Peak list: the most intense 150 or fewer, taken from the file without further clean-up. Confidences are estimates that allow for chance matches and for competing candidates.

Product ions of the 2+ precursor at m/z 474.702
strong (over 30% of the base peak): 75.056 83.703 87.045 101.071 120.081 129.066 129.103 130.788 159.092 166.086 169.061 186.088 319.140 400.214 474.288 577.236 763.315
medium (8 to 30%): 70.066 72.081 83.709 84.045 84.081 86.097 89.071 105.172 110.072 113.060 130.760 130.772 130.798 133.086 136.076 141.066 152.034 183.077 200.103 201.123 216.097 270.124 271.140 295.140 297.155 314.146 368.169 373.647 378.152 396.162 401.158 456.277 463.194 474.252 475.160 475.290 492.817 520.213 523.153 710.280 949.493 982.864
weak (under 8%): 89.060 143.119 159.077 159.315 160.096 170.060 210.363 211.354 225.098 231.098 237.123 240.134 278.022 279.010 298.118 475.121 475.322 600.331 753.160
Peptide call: GQWGGGSHY (0.99)
Calculated mass: 947.3886 Da; Matched intensity: 31%; Protein match: Putative peripheral benzodiazepine receptor-related protein (TSPO, B1AH88); Location: 21-29; Observed mass: 947.389 Da; Stretches of unproven order: G1-Q2, G6-S7, H8-Y9
Annotated peaks:
imm. Q-NH3 84.05
imm. Q 101.07
imm. H 110.07
imm. Y 136.08
imm. W 159.09
imm. W isotope 160.10
b2-NH3 169.06
b2 186.09
y2 319.14
y4 463.19
y5 520.21
y6 577.24
y7 763.32

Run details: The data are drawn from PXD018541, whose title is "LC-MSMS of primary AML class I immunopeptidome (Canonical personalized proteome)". The sample was sourced from Homo sapiens. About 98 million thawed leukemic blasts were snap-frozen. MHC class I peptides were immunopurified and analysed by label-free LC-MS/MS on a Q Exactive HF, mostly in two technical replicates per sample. Sample conditions: material: leukemic blasts; clinical group: acute myeloid leukemia; extract: MHC class I peptides. Note that the peptides were measured with no protease digestion. Instrument: Q Exactive HF.